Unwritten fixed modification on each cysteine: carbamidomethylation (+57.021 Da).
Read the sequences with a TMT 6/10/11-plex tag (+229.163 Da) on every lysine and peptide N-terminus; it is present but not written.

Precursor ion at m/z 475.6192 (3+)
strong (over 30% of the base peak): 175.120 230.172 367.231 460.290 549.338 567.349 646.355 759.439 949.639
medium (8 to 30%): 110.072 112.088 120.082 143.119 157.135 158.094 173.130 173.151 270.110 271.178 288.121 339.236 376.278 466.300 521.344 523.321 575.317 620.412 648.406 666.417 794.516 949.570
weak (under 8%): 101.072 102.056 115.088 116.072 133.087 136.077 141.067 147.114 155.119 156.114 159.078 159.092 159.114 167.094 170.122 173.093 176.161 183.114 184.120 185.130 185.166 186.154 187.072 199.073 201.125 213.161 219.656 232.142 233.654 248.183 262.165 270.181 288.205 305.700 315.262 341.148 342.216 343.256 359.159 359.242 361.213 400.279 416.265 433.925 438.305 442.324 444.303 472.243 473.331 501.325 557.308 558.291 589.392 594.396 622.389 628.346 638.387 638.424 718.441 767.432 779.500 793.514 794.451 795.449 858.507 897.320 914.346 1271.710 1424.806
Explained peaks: 175.120 y1, 288.205 y2, 359.242 y3, 460.290 y4, 575.317 y5, 646.355 y6, 759.439 y7, 858.507 y8, 367.231 b1, 184.120 b1^2, 466.300 b2, 233.654 b2^2, 567.349 b3, 666.417 b4, 779.500 b5, 158.094 y1-NH3, 271.178 y2-NH3, 342.216 y3-NH3, 557.308 y5-H2O, 558.291 y5-NH3, 628.346 y6-H2O, 549.338 b3-H2O, 648.406 b4-H2O, 339.236 a1, 438.305 a2, 638.424 a4, 157.135 int(LA-CO), 159.078 int(AD-CO), 173.093 int(TA), 173.130 int(VT-CO), 183.114 int(VT-H2O), 185.130 int(LA), 185.166 int(VL-CO), 187.072 int(AD), 201.125 int(VT), 213.161 int(VL), 270.110 int(ADT-H2O), 288.121 int(ADT), 359.159 int(ADTA), 110.072 imm(H), 112.088 imm(R-NH3), 230.172 tag ion
Candidates: {"HVTVLADTAIR": "very high, 99%"}
Modifications: only the fixed ones; Chemical formula: C60[13C]4H110N17[15N]O18; Theoretical neutral mass: 1423.8350 Da; Precursor error: +0.5 ppm; Intensity explained: 70%; Cleavages seen: 10 of 10; Organism: Cupriavidus necator; Observed mass: 1423.836 Da; Order not shown by the fragments: none

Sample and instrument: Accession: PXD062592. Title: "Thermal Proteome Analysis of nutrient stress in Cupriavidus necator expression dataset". The origin of the sample is Cupriavidus necator H16. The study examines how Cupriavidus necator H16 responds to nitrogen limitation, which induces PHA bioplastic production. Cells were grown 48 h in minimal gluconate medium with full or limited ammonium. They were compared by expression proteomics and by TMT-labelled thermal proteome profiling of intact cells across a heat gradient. Experimental condition: strain: H16; material: cells. The protease used was trypsin. These spectra were measured on Q Exactive. Multiply charged fragments may be listed at their singly charged m/z, since the data were charge-deconvoluted.